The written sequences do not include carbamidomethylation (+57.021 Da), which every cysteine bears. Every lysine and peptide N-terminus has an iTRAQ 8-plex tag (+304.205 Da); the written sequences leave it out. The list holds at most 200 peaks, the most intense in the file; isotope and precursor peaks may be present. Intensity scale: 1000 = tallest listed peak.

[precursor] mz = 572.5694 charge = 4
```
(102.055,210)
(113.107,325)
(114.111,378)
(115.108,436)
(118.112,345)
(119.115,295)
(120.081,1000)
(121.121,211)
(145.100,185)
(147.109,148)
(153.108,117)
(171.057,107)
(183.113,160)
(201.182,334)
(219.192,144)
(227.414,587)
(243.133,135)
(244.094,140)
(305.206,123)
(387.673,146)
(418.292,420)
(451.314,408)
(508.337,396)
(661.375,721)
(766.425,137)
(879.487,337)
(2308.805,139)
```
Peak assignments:
m/z 451.314: y1
m/z 508.337: y2
m/z 766.425: y4
m/z 418.292: b1
m/z 661.375: b3
m/z 879.487: b5
m/z 243.133: int(EL)
m/z 102.055: imm. E
m/z 113.107: tag reporter
m/z 114.111: tag reporter
m/z 115.108: tag reporter
m/z 118.112: tag reporter
m/z 119.115: tag reporter
m/z 121.121: tag reporter
Best candidate: LQDFASTVELLEEGK [90%]
Monoisotopic mass: 2286.2569 Da
Share of listed intensity explained: 59%
Backbone bonds with an ion: 6 of 14
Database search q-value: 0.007
Source protein: Myosin-11 (MYH11, A0A452E5B5)
Residues: 1380-1394
Order not shown by the fragments: Q2-D3, F4-A5, S6-L11

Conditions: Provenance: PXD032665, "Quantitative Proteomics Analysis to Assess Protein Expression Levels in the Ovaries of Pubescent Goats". This one is from Capra hircus. Conditions of this sample: strain: Anhui white goat; material: ovary; itraq mix: prepubertal and pubertal ovaries. The proteins were cleaved with trypsin. Note that the instrument was Q Exactive HF.